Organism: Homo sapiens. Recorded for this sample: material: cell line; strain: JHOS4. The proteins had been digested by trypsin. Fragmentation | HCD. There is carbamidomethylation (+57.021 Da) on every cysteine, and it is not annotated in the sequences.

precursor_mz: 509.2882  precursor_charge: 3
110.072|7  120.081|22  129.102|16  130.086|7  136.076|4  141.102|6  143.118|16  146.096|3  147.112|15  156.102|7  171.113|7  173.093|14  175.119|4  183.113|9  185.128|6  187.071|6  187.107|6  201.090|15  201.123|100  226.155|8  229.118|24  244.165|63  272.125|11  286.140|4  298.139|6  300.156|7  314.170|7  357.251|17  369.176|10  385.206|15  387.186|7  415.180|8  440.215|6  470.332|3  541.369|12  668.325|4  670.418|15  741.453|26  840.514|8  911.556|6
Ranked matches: {"DIADVTAVAEAILPK": "99%"}
PTMs: none
Share of listed intensity explained: 80%
Bonds covered: 12 of 14
Stretches of unproven order: D1-I2, V5-T6
Labelled peaks:
110.072|7 [none]  120.081|22 [none]  129.102|16 [y1-H2O]  130.086|7 [y1-NH3]  136.076|4 [none]  141.102|6 [none]  143.118|16 [internal AV-CO]  146.096|3 [none]  147.112|15 [y1]  156.102|7 [none]  171.113|7 [internal AV]  173.093|14 [internal TA]  175.119|4 [none]  183.113|9 [none]  185.128|6 [internal IA]  187.071|6 [internal AD]  187.107|6 [none]  201.090|15 [none]  201.123|100 [a2]  226.155|8 [y2-H2O]  229.118|24 [b2]  244.165|63 [y2]  272.125|11 [internal AEA]  286.140|4 [internal ADV]  298.139|6 [none]  300.156|7 [b3]  314.170|7 [internal EAI]  357.251|17 [y3]  369.176|10 [none]  385.206|15 [internal AEAI]  387.186|7 [a4]  415.180|8 [b4]  440.215|6 [none]  470.332|3 [y4]  541.369|12 [y5]  668.325|4 [b7-H2O]  670.418|15 [y6]  741.453|26 [y7]  840.514|8 [y8]  911.556|6 [y9]